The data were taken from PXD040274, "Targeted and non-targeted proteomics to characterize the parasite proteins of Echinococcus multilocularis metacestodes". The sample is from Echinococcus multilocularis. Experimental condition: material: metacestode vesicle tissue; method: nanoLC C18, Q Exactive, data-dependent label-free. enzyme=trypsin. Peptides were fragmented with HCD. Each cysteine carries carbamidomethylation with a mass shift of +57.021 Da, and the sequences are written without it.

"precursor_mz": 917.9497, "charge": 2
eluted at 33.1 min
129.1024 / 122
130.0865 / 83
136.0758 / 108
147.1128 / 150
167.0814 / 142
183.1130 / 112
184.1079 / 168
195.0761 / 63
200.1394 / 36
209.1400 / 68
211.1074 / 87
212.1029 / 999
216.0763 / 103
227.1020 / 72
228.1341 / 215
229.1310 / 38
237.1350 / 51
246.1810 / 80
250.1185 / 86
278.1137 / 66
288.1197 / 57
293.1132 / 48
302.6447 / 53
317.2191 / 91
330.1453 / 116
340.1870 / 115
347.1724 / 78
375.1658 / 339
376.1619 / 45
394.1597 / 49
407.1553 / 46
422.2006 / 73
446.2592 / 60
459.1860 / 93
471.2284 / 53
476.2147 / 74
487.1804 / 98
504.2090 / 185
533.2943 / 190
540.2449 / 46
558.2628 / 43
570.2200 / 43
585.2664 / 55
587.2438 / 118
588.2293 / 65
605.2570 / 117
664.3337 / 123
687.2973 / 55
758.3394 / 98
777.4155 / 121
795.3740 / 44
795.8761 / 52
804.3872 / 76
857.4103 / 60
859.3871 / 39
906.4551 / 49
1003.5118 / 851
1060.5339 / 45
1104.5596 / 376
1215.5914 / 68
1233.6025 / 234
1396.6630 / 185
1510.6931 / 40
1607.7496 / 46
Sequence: LNPNYETPELMSEAVK [99%]
Mods: none
Molecular formula: C80H127N19O28S
Calculated mass: 1833.8819 Da
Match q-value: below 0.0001
Species: Echinococcus multilocularis
Measured neutral mass: 1833.885 Da
Matched peaks: {"129.1024": "y1-H2O", "130.0865": "y1-NH3", "136.0758": "imm Y", "147.1128": "y1", "184.1079": "internal NP-CO", "200.1394": "a2", "211.1074": "b2-NH3", "212.1029": "internal NP", "227.1020": "internal PE", "228.1341": "b2", "246.1810": "y2", "250.1185": "internal NY-CO", "278.1137": "internal NY", "288.1197": "internal SEA", "293.1132": "internal YE", "317.2191": "y3", "340.1870": "internal PEL", "375.1658": "internal PNY", "394.1597": "internal YET", "407.1553": "internal NYE", "422.2006": "b4-NH3", "446.2592": "y4", "471.2284": "internal PELM", "504.2090": "internal PNYE", "533.2943": "y5", "558.2628": "internal PELMS", "585.2664": "b5-NH3", "605.2570": "internal PNYET", "664.3337": "y6", "687.2973": "internal PELMSE", "777.4155": "y7", "795.3740": "y14-H2O^2", "795.8761": "y14-NH3^2", "804.3872": "y14^2", "906.4551": "y8", "1003.5118": "y9", "1104.5596": "y10", "1215.5914": "y11-H2O", "1233.6025": "y11", "1396.6630": "y12", "1510.6931": "y13", "1607.7496": "y14"}